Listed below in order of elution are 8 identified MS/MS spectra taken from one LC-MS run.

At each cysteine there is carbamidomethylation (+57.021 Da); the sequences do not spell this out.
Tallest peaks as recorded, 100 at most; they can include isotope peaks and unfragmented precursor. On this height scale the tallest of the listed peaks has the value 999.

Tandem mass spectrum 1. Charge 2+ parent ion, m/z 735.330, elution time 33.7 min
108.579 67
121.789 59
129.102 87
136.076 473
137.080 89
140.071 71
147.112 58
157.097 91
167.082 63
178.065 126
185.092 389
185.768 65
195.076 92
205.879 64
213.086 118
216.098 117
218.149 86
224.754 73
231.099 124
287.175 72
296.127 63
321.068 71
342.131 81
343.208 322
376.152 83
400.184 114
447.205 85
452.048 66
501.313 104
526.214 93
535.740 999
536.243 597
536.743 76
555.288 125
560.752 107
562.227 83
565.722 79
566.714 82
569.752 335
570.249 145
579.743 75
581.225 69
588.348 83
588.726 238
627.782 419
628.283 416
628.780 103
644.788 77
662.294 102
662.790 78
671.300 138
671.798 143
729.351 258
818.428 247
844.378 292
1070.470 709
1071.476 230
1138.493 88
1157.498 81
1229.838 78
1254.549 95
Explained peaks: 343.208 -> y3 +APR, 555.288 -> y5 +PD, 729.351 -> y7 +SS, 844.378 -> y8 +D, 1070.470 -> y10 +PE, 535.740 -> y10^2, 1157.498 -> y11 +S, 1254.549 -> y12 +P, 627.782 -> y12^2, 671.300 -> y13^2 +S, 216.098 -> b3 +GAS, 400.184 -> b5 +PS, 662.294 -> y13-H2O^2, 157.097 -> internal SP-CO, 167.082 -> internal SP-H2O, 185.092 -> internal SP, 213.086 -> internal PD, 342.131 -> internal PED, 526.214 -> internal PSPED, 536.243 -> y10^2 isotope, 536.743 -> y10^2 2nd isotope, 628.283 -> y12^2 isotope, 628.780 -> y12^2 2nd isotope, 662.790 -> y13-H2O^2 isotope, 671.798 -> y13^2 isotope, 1071.476 -> y10 isotope
Possible sequences:
#1 GASPSPEDSSPDAPR (confident, 99%)
Calculated monoisotopic mass: 1468.6430 Da
Matched intensity: 62%
Backbone bonds with an ion: 8 of 14
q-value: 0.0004
Measured neutral mass: 1468.645 Da
Order not fixed by the main ion series: G1-A2, P6-E7, P11-D12, A13-R15

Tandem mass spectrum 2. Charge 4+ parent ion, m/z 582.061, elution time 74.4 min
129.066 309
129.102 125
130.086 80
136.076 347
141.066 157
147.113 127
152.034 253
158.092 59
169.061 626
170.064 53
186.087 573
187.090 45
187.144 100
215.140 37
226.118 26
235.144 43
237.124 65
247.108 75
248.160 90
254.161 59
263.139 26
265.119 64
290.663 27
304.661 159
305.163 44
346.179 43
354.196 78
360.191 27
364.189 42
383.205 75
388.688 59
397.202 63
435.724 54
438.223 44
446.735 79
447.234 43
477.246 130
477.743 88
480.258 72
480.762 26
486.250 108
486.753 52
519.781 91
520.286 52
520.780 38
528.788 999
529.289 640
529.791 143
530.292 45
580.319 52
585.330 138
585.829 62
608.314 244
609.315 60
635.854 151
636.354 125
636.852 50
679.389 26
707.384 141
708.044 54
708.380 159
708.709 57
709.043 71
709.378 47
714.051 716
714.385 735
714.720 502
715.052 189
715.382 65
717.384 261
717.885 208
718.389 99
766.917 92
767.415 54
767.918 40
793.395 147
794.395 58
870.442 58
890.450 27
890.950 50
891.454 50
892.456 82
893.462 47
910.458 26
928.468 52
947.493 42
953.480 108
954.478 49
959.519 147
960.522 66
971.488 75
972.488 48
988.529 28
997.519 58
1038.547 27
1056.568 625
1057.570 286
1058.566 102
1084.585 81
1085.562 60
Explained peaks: 147.113 -> y1 +K, 248.160 -> y2 +T, 959.519 -> y8, 480.258 -> y8^2, 1056.568 -> y9 +P, 528.788 -> y9^2, 585.330 -> y10^2 +L, 635.854 -> y11^2 +T, 717.384 -> y12^2 +Y, 766.917 -> y13^2 +V, 714.051 -> y18^3, 186.087 -> b2 +GQ, 793.395 -> b7, 397.202 -> b7^2, 892.456 -> b8 +V, 446.735 -> b8^2, 129.102 -> y1-H2O, 130.086 -> y1-NH3, 519.781 -> y9-H2O^2, 708.380 -> y12-H2O^2, 169.061 -> b2-NH3, 388.688 -> b7-NH3^2, 438.223 -> b8-NH3^2, 158.092 -> a2, 187.144 -> internal TL-CO, 215.140 -> internal TL, 226.118 -> internal QP, 235.144 -> internal VY-CO, 237.124 -> internal YT-CO, 247.108 -> internal YT-H2O, 254.161 -> internal PR, 263.139 -> internal VY, 265.119 -> internal YT, 364.189 -> internal VYT, 383.205 -> internal PRE, 608.314 -> internal PREPQ, 707.384 -> internal PREPQV, 136.076 -> imm Y, 170.064 -> b2-NH3 isotope, 187.090 -> b2 isotope, 447.234 -> b8^2 isotope, 480.762 -> y8^2 isotope, 520.286 -> y9-H2O^2 isotope, 529.289 -> y9^2 isotope, 529.791 -> y9^2 2nd isotope, 530.292 -> y9^2 3rd isotope, 585.829 -> y10^2 isotope, 609.315 -> internal PREPQ isotope, 636.354 -> y11^2 isotope, 636.852 -> y11^2 2nd isotope, 714.385 -> y18^3 isotope, 714.720 -> y18^3 2nd isotope, 715.052 -> y18^3 3rd isotope, 717.885 -> y12^2 isotope, 718.389 -> y12^2 2nd isotope, 767.415 -> y13^2 isotope, 767.918 -> y13^2 2nd isotope, 794.395 -> b7 isotope, 893.462 -> b8 isotope, 960.522 -> y8 isotope, 1057.570 -> y9 isotope, 1058.566 -> y9 2nd isotope
Possible sequences:
#1 GQPREPQVYTLPPSREELTK (confident, 99%)
Calculated monoisotopic mass: 2324.2125 Da
Matched intensity: 79%
Backbone bonds with an ion: 9 of 19
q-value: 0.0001
Measured neutral mass: 2324.215 Da
Order not fixed by the main ion series: G1-Q2, P3-Q7, P13-L18

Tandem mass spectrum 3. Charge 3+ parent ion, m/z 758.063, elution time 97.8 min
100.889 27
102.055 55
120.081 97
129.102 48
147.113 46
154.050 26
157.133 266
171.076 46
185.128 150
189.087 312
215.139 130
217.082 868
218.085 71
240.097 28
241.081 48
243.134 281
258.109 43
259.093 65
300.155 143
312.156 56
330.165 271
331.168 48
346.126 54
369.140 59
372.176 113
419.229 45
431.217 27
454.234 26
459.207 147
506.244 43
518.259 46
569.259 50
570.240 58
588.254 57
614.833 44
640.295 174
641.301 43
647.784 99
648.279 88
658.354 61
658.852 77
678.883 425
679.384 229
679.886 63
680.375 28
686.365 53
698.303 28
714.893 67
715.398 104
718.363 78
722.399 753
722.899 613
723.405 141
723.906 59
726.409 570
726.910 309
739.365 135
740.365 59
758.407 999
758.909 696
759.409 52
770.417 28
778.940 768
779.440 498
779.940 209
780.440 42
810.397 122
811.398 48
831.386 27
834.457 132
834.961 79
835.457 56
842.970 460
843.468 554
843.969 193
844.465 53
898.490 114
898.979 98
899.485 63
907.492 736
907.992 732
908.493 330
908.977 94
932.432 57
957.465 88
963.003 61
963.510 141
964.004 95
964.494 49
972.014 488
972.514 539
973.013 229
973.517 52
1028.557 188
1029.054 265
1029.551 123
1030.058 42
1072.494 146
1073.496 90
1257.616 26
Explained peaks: 147.113 -> y1 +K, 678.883 -> y12^2, 722.399 -> y13^2 +S, 778.940 -> y14^2 +L, 842.970 -> y15^2 +Q, 907.492 -> y16^2 +E, 972.014 -> y17^2 +E, 1028.557 -> y18^2 +L, 217.082 -> b2 +SE, 330.165 -> b3 +L, 459.207 -> b4 +E, 588.254 -> b5 +E, 129.102 -> y1-H2O, 834.457 -> y15-NH3^2, 898.490 -> y16-H2O^2, 898.979 -> y16-NH3^2, 963.003 -> y17-H2O^2, 312.156 -> b3-H2O, 570.240 -> b5-H2O, 698.303 -> b6-H2O, 189.087 -> a2, 215.139 -> internal EL-CO, 240.097 -> internal EQ-H2O, 241.081 -> internal EE-H2O, 243.134 -> internal EL, 258.109 -> internal EQ, 259.093 -> internal EE, 300.155 -> internal VAE, 372.176 -> internal ELE, 102.055 -> imm E, 218.085 -> b2 isotope, 331.168 -> b3 isotope, 679.384 -> y12^2 isotope, 679.886 -> y12^2 2nd isotope, 722.899 -> y13^2 isotope, 723.405 -> y13^2 2nd isotope, 723.906 -> y13^2 3rd isotope, 779.440 -> y14^2 isotope, 779.940 -> y14^2 2nd isotope, 780.440 -> y14^2 3rd isotope, 834.961 -> y15-NH3^2 isotope, 835.457 -> y15-NH3^2 2nd isotope, 843.468 -> y15^2 isotope, 843.969 -> y15^2 2nd isotope, 844.465 -> y15^2 3rd isotope, 899.485 -> y16-NH3^2 isotope, 907.992 -> y16^2 isotope, 908.493 -> y16^2 2nd isotope, 972.514 -> y17^2 isotope, 973.013 -> y17^2 2nd isotope, 973.517 -> y17^2 3rd isotope, 1029.054 -> y18^2 isotope, 1029.551 -> y18^2 2nd isotope, 1030.058 -> y18^2 3rd isotope
Possible sequences:
#1 SELEEQLSPVAEETRARLSK (confident, 99%)
Calculated monoisotopic mass: 2271.1707 Da
Matched intensity: 68%
Backbone bonds with an ion: 8 of 19
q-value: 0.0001
Measured neutral mass: 2271.167 Da
Order not fixed by the main ion series: S1-E2, P9-S19

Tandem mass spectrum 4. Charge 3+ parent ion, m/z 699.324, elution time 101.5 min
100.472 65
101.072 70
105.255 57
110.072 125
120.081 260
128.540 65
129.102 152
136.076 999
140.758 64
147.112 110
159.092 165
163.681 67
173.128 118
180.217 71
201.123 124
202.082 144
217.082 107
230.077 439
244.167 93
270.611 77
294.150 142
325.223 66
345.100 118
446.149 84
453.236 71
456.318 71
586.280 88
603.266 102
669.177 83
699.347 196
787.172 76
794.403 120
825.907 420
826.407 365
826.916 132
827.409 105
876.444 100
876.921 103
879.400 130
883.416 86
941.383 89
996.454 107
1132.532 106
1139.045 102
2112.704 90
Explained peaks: 147.112 -> y1 +K, 294.150 -> y2 +M[Oxidation], 879.400 -> y7, 825.907 -> y13^2, 876.444 -> y14^2 +T, 230.077 -> b2 +ND, 345.100 -> b3 +D, 446.149 -> b4 +T, 129.102 -> y1-H2O, 456.318 -> y4-CH4SO, 202.082 -> a2, 217.082 -> internal DT, 101.072 -> imm Q, 136.076 -> imm Y, 826.407 -> y13^2 isotope, 826.916 -> y13^2 2nd isotope
Possible sequences:
#1 NDDTPNRQYLDEDLLM[Oxidation]K (fairly confident, 90%)
Calculated monoisotopic mass: 2094.9528 Da
Matched intensity: 55%
Backbone bonds with an ion: 6 of 16
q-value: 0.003
Measured neutral mass: 2094.950 Da
Order not fixed by the main ion series: N1-D2, P5-L10, D11-L15

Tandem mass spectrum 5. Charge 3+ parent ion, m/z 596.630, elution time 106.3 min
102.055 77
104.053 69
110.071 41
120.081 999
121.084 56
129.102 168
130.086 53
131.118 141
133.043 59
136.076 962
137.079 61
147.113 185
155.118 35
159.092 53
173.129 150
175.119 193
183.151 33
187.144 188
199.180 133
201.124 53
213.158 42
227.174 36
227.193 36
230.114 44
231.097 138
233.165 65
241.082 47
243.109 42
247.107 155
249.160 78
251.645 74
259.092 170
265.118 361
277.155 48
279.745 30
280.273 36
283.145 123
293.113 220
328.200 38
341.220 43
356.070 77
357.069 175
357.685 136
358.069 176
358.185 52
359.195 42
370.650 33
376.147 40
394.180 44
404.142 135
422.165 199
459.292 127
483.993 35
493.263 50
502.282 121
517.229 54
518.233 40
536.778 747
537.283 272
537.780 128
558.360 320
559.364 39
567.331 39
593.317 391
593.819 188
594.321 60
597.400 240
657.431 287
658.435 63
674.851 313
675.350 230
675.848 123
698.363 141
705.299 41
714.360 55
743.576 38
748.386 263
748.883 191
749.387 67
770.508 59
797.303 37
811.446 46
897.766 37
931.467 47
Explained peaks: 175.119 -> y1 +R, 502.282 -> y4 +NGR, 251.645 -> y4^2, 714.360 -> y6 +PD, 357.685 -> y6^2, 493.263 -> y9^2 +SAI, 536.778 -> y10^2 +S, 593.317 -> y11^2 +I, 674.851 -> y12^2 +Y, 748.386 -> y13^2 +F, 293.113 -> b2 +EY, 102.055 -> a1, 265.118 -> a2, 173.129 -> internal IS-CO, 201.124 -> internal IS, 249.160 -> internal YI-CO, 277.155 -> internal YI, 359.195 -> internal ISSA, 120.081 -> imm F, 136.076 -> imm Y, 121.084 -> imm F isotope, 137.079 -> imm Y isotope, 358.185 -> y6^2 isotope, 537.283 -> y10^2 isotope, 537.780 -> y10^2 2nd isotope, 593.819 -> y11^2 isotope, 594.321 -> y11^2 2nd isotope, 675.350 -> y12^2 isotope, 675.848 -> y12^2 2nd isotope, 748.883 -> y13^2 isotope, 749.387 -> y13^2 2nd isotope
Possible sequences:
#1 EYFYISSAIPDNGRR (confident, 99%)
Calculated monoisotopic mass: 1786.8638 Da
Matched intensity: 59%
Backbone bonds with an ion: 8 of 14
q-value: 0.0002
Measured neutral mass: 1786.868 Da
Order not fixed by the main ion series: E1-Y2, S7-I9, P10-D11, N12-R14

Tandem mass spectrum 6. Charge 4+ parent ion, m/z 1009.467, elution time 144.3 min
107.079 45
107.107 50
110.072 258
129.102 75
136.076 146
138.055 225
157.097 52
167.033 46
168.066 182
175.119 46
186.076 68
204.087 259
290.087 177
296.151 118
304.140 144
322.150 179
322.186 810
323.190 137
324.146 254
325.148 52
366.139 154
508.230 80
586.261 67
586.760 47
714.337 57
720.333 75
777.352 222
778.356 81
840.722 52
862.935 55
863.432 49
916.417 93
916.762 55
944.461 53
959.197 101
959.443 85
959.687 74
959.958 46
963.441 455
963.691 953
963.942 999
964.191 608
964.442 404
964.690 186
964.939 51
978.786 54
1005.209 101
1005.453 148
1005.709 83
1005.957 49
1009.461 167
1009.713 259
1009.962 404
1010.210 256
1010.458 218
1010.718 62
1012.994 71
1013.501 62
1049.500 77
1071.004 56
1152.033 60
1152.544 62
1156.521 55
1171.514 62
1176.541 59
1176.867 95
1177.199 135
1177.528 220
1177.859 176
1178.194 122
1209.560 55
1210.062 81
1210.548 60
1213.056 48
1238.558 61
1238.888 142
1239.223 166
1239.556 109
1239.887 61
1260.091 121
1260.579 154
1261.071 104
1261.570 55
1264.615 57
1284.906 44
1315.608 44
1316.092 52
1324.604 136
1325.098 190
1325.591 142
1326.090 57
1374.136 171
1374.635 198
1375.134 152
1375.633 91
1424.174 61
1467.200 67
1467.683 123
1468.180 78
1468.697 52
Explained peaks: 175.119 -> y1 +R, 322.186 -> y2 +F, 720.333 -> y6, 777.352 -> y7 +G, 1049.500 -> y10 +GSK, 1264.615 -> y12 +SQ, 714.337 -> y13^2 +Y, 862.935 -> y16^2 +ALL, 944.461 -> y17^2 +Y, 1012.994 -> y18^2 +H, 1152.033 -> y20^2 +YD, 1209.560 -> y21^2 +D, 1260.091 -> y22^2 +T, 1324.604 -> y23^2 +E, 1374.136 -> y24^2 +V, 916.417 -> y24^3, 1467.200 -> y26^2 +SV, 1176.541 -> y32^3, 963.441 -> y34^4 +HW, 322.150 -> b3 +SPH, 508.230 -> b4 +W, 1238.558 -> b34^3, 1315.608 -> y23-H2O^2, 1316.092 -> y23-NH3^2, 304.140 -> b3-H2O, 1171.514 -> b11-H2O, 586.261 -> b11-H2O^2, 157.097 -> a2, 1005.209 -> p-NH3^4, 1009.461 -> p^4, 296.151 -> internal HW-CO, 324.146 -> internal HW, 110.072 -> imm H, 136.076 -> imm Y, 323.190 -> y2 isotope, 325.148 -> internal HW isotope, 586.760 -> b11-H2O^2 isotope, 778.356 -> y7 isotope, 863.432 -> y16^2 isotope, 963.691 -> y34^4 isotope, 963.942 -> y34^4 2nd isotope, 964.191 -> y34^4 3rd isotope, 1005.453 -> p-NH3^4 isotope, 1005.709 -> p-NH3^4 2nd isotope, 1005.957 -> p-NH3^4 3rd isotope, 1009.713 -> p^4 isotope, 1009.962 -> p^4 2nd isotope, 1010.210 -> p^4 3rd isotope, 1013.501 -> y18^2 isotope, 1152.544 -> y20^2 isotope, 1176.867 -> y32^3 isotope, 1177.199 -> y32^3 2nd isotope, 1177.528 -> y32^3 3rd isotope, 1210.062 -> y21^2 isotope, 1238.888 -> b34^3 isotope, 1239.223 -> b34^3 2nd isotope, 1239.556 -> b34^3 3rd isotope, 1325.098 -> y23^2 isotope, 1325.591 -> y23^2 2nd isotope, 1326.090 -> y23^2 3rd isotope, 1374.635 -> y24^2 isotope, 1375.134 -> y24^2 2nd isotope, 1375.633 -> y24^2 3rd isotope
Possible sequences:
#1 SPHWGSTYSVSVVETDYDHYALLYSQGSKGPGEDFR (confident, 99%)
Calculated monoisotopic mass: 4033.8395 Da
Matched intensity: 73%
Backbone bonds with an ion: 19 of 35
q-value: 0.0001
Measured neutral mass: 4033.839 Da
Order not fixed by the main ion series: S1-P2, G5-V10, S11-V12, Y17-D18, A21-L23, S25-Q26, G27-K29, P31-D34

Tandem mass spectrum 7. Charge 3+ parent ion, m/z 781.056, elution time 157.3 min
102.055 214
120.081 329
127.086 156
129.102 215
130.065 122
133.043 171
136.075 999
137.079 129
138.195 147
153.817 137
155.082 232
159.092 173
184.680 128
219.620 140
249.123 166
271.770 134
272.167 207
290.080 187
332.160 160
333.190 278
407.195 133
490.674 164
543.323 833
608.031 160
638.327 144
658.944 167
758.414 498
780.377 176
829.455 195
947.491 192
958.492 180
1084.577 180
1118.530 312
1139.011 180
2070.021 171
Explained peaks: 333.190 -> y3 +GTR, 543.323 -> y5 +PI, 272.167 -> y5^2, 758.414 -> y7 +TN, 829.455 -> y8 +A, 958.492 -> y9 +E, 1118.530 -> y10 +C, 155.082 -> b2 +GP, 947.491 -> b10, 127.086 -> a2, 290.080 -> internal CE, 102.055 -> imm E, 133.043 -> imm C(cam), 136.075 -> imm Y, 137.079 -> imm Y isotope
Possible sequences:
#1 GPISYSLAGTYICEATNPIGTR (fairly confident, 90%)
Calculated monoisotopic mass: 2340.1420 Da
Matched intensity: 59%
Backbone bonds with an ion: 8 of 21
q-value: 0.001
Measured neutral mass: 2340.146 Da
Order not fixed by the main ion series: G1-P2, I3-T10, Y11-I12, T16-N17, P18-I19, G20-R22

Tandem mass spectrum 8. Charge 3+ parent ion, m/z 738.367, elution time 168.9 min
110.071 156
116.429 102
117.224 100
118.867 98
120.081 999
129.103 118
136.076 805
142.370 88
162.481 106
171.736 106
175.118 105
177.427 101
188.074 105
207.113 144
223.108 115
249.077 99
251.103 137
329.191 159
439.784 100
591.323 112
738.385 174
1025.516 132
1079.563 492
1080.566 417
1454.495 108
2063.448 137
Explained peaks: 175.118 -> y1 +R, 329.191 -> y3 +PG, 591.323 -> y5 +YV, 1079.563 -> y9, 1025.516 -> y18^2, 251.103 -> b2 +YS, 223.108 -> a2, 110.071 -> imm H, 120.081 -> imm F, 136.076 -> imm Y, 1080.566 -> y9 isotope
Possible sequences:
#1 YSNFDVATHVPLMFYVPGR (fairly confident, 90%)
Calculated monoisotopic mass: 2212.0775 Da
Matched intensity: 68%
Backbone bonds with an ion: 6 of 18
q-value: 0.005
Measured neutral mass: 2212.079 Da
Order not fixed by the main ion series: N3-V10, P11-F14, Y15-V16, P17-G18

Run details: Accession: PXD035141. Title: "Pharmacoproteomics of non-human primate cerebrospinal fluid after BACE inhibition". Sample origin: Macaca mulatta. Recorded for this sample: material: cerebrospinal fluid. Digest: trypsin. How were the spectra acquired? On Q Exactive, using HCD.